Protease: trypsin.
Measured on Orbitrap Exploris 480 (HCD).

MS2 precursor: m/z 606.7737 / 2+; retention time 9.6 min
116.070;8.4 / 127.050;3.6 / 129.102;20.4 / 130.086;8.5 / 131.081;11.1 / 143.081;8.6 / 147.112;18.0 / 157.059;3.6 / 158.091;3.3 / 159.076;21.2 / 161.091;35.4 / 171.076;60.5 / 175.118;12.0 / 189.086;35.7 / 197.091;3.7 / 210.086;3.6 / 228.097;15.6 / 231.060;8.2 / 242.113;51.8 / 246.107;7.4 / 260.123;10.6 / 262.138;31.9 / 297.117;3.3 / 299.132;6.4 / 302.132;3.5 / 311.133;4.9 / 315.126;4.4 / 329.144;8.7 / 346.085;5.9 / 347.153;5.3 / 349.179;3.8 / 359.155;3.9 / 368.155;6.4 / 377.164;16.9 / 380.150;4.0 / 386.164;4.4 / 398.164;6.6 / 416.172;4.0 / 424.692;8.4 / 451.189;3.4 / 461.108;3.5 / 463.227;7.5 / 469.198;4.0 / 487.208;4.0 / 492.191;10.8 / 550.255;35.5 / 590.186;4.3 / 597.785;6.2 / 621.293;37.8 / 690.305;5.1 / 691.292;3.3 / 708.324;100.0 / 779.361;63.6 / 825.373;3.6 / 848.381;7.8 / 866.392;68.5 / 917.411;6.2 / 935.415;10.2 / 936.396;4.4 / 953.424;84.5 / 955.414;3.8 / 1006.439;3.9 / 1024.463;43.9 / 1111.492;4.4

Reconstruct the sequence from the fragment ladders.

A neutral mass of 1211.533 Da follows from the precursor at m/z 606.7737 with charge 2+.

Series: y; read from: C-terminus; start: water plus a proton (19.018):
y1 175.118: +156.100 = R
y3 349.179: +174.061 = a gap that may be A + C, or S + S (this step gives no order)
y4 463.227: +114.048 = N
y5 550.255: +87.028 = S
y6 621.293: +71.038 = A
y7 708.324: +87.031 = S
y8 779.361: +71.037 = A
y9 866.392: +87.031 = S
y10 953.424: +87.032 = S
y11 1024.463: +71.039 = A
y12 1111.492: +87.029 = S
Whole peptide (MH+) minus the last y ion: 101.05 = T

Stepping through the b ions from the N-terminus, beginning from a proton (1.007):
b2 189.086: +188.079 = a gap that may be G + M, or S + T (this step gives no order)
b3 260.123: +71.037 = A
b4 347.153: +87.030 = S

Together the steps give TSASSASASN[174.061]R, with each open stretch written as its mass.

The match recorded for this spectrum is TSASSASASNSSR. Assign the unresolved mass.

174.061 = SS (calculated 174.064)
Calculated mass 1211.538 Da; observed 1211.533 Da.

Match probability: 99%
Assignments:
m/z 131.081: int SA-CO
m/z 158.091: y1-NH3
m/z 159.076: int SA
m/z 161.091: a2
m/z 171.076: b2-H2O
m/z 175.118: y1
m/z 189.086: b2
m/z 228.097: int SAS-H2O
m/z 242.113: b3-H2O
m/z 246.107: int SAS
m/z 260.123: b3
m/z 329.144: b4-H2O
m/z 347.153: b4
m/z 349.179: y3
m/z 416.172: b5-H2O
m/z 424.692: y9-H2O++
m/z 463.227: y4
m/z 487.208: b6-H2O
m/z 550.255: y5
m/z 621.293: y6
m/z 691.292: y7-NH3
m/z 708.324: y7
m/z 779.361: y8
m/z 848.381: y9-H2O
m/z 866.392: y9
m/z 935.415: y10-H2O
m/z 936.396: y10-NH3
m/z 953.424: y10
m/z 1024.463: y11
m/z 1111.492: y12